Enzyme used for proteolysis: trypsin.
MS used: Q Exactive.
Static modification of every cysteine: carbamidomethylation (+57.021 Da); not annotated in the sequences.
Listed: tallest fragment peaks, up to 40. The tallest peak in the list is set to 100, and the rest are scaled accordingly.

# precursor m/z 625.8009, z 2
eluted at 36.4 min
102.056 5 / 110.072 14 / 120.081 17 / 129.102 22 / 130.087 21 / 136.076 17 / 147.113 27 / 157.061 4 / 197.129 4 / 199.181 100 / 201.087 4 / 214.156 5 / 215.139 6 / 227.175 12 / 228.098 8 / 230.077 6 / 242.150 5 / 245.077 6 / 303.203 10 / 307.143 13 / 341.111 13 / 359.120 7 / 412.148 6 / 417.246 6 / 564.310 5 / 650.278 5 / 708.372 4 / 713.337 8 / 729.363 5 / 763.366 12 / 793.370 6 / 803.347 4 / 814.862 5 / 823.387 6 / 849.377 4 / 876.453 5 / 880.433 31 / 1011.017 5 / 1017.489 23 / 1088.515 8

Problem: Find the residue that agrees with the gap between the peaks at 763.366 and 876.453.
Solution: Spacing 113.087 -> leucine or isoleucine (L/I), residue mass 113.084.

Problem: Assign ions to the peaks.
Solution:
102.056 → Imm-E
129.102 → y1-H2O
130.087 → y1-NH3
147.113 → y1
157.061 → b2-H2O
228.098 → b3-H2O
307.143 → y2
650.278 → y5
763.366 → y6
876.453 → y7

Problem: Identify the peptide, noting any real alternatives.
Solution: SSAEIIEDVCK
ID confidence: very high

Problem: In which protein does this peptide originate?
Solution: Polysaccharide deacetylase (TPE_0306, S5ZJS2, Treponema pedis), residues 713 to 723.

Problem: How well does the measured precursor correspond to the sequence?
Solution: m/z calculated: 625.8003. Resulting error: +1.0 ppm.